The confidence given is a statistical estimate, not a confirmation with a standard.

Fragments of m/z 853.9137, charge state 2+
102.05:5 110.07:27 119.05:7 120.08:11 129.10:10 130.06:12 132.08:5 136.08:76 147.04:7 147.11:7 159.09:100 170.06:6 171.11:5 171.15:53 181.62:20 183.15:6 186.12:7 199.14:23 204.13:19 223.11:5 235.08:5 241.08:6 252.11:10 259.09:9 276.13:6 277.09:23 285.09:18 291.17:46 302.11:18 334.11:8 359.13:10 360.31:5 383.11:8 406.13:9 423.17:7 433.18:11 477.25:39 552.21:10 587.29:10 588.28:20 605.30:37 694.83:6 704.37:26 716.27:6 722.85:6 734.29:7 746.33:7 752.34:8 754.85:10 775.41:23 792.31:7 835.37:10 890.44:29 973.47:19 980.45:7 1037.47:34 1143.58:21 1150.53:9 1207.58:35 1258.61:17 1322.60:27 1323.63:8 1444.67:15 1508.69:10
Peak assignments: imm(W) = 159.09; a2 = 171.15; y3 = 291.17; y4 = 477.25; y5 = 605.30; y11 = 1207.58; y9 = 1037.47; y8 = 890.44; y12 = 1322.60; y6 = 704.37; b2 = 199.14; y7 = 775.41; y11-CH4SO = 1143.58; y5-NH3 = 588.28; y9-CH4SO = 973.47; y2 = 204.13; internal-WD = 302.11; y12-CH4SO = 1258.61; internal-DGLM(ox) = 433.18; y1-H2O = 129.10; internal-WDG = 359.13; y5-H2O = 587.29; y13++ = 754.85; y13 = 1508.69; internal-M(ox)DA = 334.11; y13-NH3++ = 746.33; y2-H2O = 186.12; y1 = 147.11; y13-CH4SO++ = 722.85; internal-GL = 171.11
Suggested sequence: VVWDGLM(ox)DAVQWSGK
Chance of being right: 0.99
PTMs: oxidation on M7
Formula: C77H115N19O23S
Monoisotopic mass: 1705.8134 Da
Share of listed intensity explained: 64%
Bonds covered: 12 of 14
Stretches of unproven order: G5-L6

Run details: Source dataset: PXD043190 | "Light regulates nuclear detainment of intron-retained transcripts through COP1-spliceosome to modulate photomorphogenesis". In terms of species, the sample is from Arabidopsis thaliana. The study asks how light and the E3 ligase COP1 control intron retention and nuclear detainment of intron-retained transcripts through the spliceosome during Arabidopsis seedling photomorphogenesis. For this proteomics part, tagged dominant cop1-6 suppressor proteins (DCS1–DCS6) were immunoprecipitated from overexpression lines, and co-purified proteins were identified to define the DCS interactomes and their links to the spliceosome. Experimental condition: genotype: DCS2 overexpression (YFP tag); treatment: immunoprecipitation bait DCS2 (YFP tag). The protein sample was treated with trypsin for digestion. The peptide ions were fragmented by HCD; the mass spectrometer was Orbitrap Fusion.